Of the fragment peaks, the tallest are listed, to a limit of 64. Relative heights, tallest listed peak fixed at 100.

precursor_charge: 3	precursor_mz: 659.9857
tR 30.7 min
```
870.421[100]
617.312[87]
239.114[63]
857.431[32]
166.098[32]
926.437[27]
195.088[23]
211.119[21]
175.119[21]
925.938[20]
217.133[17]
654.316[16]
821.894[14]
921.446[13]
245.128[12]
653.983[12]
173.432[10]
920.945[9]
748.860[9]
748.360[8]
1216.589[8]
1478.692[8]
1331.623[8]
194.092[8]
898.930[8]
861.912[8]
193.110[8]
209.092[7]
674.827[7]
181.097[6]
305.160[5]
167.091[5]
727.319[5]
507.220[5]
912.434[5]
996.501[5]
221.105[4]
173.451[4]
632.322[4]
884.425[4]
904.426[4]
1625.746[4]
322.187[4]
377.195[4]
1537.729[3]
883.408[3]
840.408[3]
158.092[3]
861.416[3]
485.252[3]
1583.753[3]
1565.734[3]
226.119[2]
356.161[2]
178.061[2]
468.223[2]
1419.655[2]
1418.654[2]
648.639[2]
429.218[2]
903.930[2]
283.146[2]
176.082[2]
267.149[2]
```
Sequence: HTPFFDGYRPQFYFR
Estimated probability: 99%
Alternative assignments: none found
Elemental formula: C97H124N24O22
Precursor mass error: +1.5 ppm
Intensity explained: 73%
Bond coverage: 11 of 14
Species: Clostridioides difficile
Neutral mass: 1976.935 Da
What each peak is: 158.092 [y1-17]; 175.119 [y1]; 211.119 [a2]; 217.133 [internal PF-28]; 221.105 [b2-18]; 226.119 [internal PQ]; 239.114 [b2]; 245.128 [internal PF]; 305.160 [y2-17]; 322.187 [y2]; 377.195 [internal GYR]; 429.218 [y6^2]; 468.223 [y3-17]; 485.252 [y3]; 617.312 [y9^2]; 632.322 [y4]; 653.983 [p-18^3]; 654.316 [p-17^3]; 674.827 [y10^2]; 727.319 [b6-18]; 748.360 [y11^2]; 748.860 [y11^2 M+1]; 821.894 [y12^2]; 840.408 [y6-17]; 857.431 [y6]; 861.416 [y13-18^2]; 861.912 [y13-17^2]; 870.421 [y13^2]; 912.434 [y14-17^2]; 920.945 [y14^2]; 921.446 [y14^2 M+1]; 996.501 [y7-17]; 1216.589 [y9-17]; 1331.623 [y10-17]; 1478.692 [y11-17]; 1625.746 [y12-17]

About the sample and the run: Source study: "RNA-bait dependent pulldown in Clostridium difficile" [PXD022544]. Origin (species): Clostridioides difficile 630. Sample conditions: strain: 630; material: cell lysate; extract: RNA-bait pull-down eluate (streptavidin beads). The sample was digested using trypsin. Peptides were fragmented with HCD and the spectra were recorded on Orbitrap Fusion.